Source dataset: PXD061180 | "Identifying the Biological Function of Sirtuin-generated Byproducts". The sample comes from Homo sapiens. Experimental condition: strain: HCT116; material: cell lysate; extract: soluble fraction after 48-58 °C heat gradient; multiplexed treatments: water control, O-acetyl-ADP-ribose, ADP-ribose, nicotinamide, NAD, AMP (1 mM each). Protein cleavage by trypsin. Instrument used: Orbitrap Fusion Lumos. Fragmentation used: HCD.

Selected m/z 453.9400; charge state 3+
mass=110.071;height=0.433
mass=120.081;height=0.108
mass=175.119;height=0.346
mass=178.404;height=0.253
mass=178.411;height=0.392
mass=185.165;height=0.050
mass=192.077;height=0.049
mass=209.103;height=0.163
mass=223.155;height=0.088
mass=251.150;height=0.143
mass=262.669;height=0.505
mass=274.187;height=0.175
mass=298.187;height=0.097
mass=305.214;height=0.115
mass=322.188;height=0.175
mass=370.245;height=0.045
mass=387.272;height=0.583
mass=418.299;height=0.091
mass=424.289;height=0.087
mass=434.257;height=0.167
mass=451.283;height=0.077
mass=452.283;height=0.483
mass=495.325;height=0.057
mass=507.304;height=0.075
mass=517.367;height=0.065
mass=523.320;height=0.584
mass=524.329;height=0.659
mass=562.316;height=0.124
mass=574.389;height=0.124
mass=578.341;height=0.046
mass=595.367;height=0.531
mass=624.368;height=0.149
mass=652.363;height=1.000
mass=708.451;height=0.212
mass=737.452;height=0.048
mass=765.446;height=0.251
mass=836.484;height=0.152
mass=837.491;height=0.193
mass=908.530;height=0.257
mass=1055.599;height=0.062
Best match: [TMTpro]-FAELAHLVR
How sure: 99%
Competing matches: -
Matched intensity: 84%; Species: Homo sapiens; Neutral mass: 1358.798 Da; Stretches of unproven order: none
Fragment annotation:
mass=110.071;height=0.433 imm. H
mass=120.081;height=0.108 imm. F
mass=175.119;height=0.346 y1+
mass=178.404;height=0.253 ?
mass=178.411;height=0.392 ?
mass=185.165;height=0.050 ?
mass=192.077;height=0.049 ?
mass=209.103;height=0.163 int. AH
mass=223.155;height=0.088 int. HL-CO
mass=251.150;height=0.143 int. HL
mass=262.669;height=0.505 y4++
mass=274.187;height=0.175 y2+
mass=298.187;height=0.097 y5++
mass=305.214;height=0.115 whole tag
mass=322.188;height=0.175 int. LAH
mass=370.245;height=0.045 y3-NH3+
mass=387.272;height=0.583 y3+
mass=418.299;height=0.091 ?
mass=424.289;height=0.087 a1+
mass=434.257;height=0.167 ?
mass=451.283;height=0.077 ?
mass=452.283;height=0.483 b1+
mass=495.325;height=0.057 a2+
mass=507.304;height=0.075 y4-NH3+
mass=517.367;height=0.065 ?
mass=523.320;height=0.584 b2+
mass=524.329;height=0.659 y4+
mass=562.316;height=0.124 ?
mass=574.389;height=0.124 ?
mass=578.341;height=0.046 y5-NH3+
mass=595.367;height=0.531 y5+
mass=624.368;height=0.149 a3+
mass=652.363;height=1.000 b3+
mass=708.451;height=0.212 y6+
mass=737.452;height=0.048 a4+
mass=765.446;height=0.251 b4+
mass=836.484;height=0.152 b5+
mass=837.491;height=0.193 y7+
mass=908.530;height=0.257 y8+
mass=1055.599;height=0.062 ?